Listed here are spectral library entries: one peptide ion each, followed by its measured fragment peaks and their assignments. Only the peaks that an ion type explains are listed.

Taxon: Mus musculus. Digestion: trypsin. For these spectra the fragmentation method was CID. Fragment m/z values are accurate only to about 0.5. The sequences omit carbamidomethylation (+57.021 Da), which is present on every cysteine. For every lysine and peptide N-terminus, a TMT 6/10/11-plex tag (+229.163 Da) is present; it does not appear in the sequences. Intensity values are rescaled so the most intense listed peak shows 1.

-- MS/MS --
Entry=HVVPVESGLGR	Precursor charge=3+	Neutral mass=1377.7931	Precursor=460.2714
           peak_mz  RelativeIntensity              label
            283.18              0.109               b3++
            344.98              0.023                 y3
            359.09              0.085               y7++
            381.16              0.037               b5++
            407.78              1.000               y8++
            445.74              0.060               b6++
            466.15              0.032                 b2
            488.96              0.082         y5 or b7++
            565.21              0.399                 b3
            566.18              0.086         b3 isotope
            814.17              0.078                 y8
            815.18              0.027         y8 isotope
Confidence: 0.99